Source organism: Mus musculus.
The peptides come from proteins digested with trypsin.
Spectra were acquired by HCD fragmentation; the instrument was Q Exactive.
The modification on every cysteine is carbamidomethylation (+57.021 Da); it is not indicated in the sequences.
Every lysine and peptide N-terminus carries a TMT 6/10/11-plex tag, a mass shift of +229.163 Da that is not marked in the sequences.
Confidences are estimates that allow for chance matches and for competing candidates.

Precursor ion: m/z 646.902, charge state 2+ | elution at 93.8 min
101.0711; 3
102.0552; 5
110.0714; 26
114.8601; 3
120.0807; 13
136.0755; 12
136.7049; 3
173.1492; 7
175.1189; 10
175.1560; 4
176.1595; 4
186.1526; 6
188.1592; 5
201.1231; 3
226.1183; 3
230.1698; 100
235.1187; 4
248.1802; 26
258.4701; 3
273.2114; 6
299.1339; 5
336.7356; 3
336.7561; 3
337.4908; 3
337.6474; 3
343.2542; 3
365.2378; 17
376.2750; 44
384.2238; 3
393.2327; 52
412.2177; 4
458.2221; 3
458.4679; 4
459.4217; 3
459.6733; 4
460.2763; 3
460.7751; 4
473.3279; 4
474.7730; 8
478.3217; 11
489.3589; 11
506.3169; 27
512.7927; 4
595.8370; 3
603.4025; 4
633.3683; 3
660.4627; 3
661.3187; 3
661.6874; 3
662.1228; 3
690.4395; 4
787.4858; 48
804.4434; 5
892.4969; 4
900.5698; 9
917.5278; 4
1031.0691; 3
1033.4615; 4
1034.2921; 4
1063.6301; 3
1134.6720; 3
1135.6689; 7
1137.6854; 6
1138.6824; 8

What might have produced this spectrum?
- YLPSNIK | 99%

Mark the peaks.
230.1698 [intact tag] | 393.2327 [b1] | 787.4858 [y5] | 376.2750 [y1] | 506.3169 [b2] | 365.2378 [a1] | 136.0755 [Imm-Y] | 489.3589 [y2] | 478.3217 [a2] | 900.5698 [y6] | 299.1339 [internal PSN] | 804.4434 [b5] | 690.4395 [y4] | 412.2177 [internal LPSN] | 603.4025 [y3] | 917.5278 [b6]

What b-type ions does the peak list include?
b1, b2, b5 and b6.